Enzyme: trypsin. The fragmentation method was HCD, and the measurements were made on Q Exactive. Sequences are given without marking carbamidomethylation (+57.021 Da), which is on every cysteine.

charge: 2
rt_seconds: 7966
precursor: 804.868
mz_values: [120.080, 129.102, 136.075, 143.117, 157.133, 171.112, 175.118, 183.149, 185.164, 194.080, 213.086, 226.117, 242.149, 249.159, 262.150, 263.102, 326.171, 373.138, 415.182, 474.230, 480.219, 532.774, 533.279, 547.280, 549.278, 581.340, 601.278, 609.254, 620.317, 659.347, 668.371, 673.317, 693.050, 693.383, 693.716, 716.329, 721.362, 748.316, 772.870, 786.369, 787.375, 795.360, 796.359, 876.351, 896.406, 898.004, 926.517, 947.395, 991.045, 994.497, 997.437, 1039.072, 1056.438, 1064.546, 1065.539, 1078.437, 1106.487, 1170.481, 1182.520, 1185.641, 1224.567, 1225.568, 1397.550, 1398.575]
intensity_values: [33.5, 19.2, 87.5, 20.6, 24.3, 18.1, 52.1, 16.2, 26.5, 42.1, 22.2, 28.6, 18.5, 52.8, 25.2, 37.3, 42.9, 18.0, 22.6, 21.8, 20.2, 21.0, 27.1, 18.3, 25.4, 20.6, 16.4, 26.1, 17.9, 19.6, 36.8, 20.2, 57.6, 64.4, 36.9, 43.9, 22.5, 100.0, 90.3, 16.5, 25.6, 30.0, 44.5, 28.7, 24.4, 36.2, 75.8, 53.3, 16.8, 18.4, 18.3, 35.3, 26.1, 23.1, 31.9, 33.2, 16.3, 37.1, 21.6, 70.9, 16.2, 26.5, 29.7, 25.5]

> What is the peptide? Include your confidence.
{"LPDLNCTSVESAM[+15.9949]R": "99%"}

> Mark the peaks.
175.118 [y1]; 183.149 [a2]; 326.171 [b3]; 480.219 [y4]; 609.254 [y5]; 716.329 [y13-CH4SO++]; 748.316 [y13++]; 772.870 [prec-CH4SO++]; 795.360 [y7]; 796.359 [prec-NH3++]; 896.406 [y8]; 1056.438 [y9]; 1106.487 [y10-CH4SO]; 1170.481 [y10]; 1398.575 [y12]

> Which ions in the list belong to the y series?
y1, y4, y5, y7, y8, y9, y10, y12 and y13.

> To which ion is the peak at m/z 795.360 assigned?
You are looking at y7 at m/z 795.360, which corresponds to the last 7 residues (SVESAMR), charge 1+.

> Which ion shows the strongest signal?
The annotation at m/z 748.316 is y13++, which stands for the last 13 residues (PDLNCTSVESAMR), charge 2+.

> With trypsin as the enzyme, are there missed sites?
No, none.